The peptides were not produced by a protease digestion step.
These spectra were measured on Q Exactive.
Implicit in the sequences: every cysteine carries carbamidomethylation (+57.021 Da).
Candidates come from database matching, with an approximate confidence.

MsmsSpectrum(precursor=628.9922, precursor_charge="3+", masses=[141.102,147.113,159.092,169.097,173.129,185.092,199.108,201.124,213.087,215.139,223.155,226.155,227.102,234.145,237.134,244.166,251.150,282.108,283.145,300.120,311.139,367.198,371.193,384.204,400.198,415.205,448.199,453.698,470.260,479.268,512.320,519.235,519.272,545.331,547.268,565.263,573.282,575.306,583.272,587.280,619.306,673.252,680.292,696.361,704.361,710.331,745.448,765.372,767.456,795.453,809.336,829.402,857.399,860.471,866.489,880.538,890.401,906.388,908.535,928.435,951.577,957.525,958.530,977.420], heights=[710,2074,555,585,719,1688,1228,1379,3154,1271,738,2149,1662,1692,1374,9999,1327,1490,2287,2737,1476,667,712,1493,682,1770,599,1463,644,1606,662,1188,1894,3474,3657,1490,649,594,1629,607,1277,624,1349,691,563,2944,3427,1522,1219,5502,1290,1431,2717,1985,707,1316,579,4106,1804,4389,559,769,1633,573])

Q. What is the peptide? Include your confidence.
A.
  YFVHYFAPDSLSTIPK	0.99

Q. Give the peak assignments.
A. y2 at 244.17, b7 at 928.44, b4 at 547.27, y5 at 545.33, y7 at 745.45, b5 at 710.33, int. PDS at 300.12, b6 at 857.40, a2 at 283.15, y2-H2O at 226.16, y1 at 147.11, y8 at 860.47, a4 at 519.27, y9²⁺ at 479.27, int. FVH at 384.20, int. PDS-H2O at 282.11, b2 at 311.14, a6 at 829.40, int. HYFA at 519.24, y9 at 957.53, int. VHY at 400.20, y9-H2O²⁺ at 470.26, int. HYF at 448.20

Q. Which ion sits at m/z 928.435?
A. That peak, m/z 928.435, is b7: the first 7 residues (YFVHYFA), charge 1+.

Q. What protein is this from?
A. Inter-alpha-trypsin inhibitor heavy chain H4 (ITIH4, Q3T052, Bos taurus), residues 259 to 274.

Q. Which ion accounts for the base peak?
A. The ion at m/z 244.166 is y2, corresponding to the last 2 residues (PK), charge 1+.

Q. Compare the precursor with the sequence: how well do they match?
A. Against the calculated m/z of 628.9892, the error is +4.8 ppm.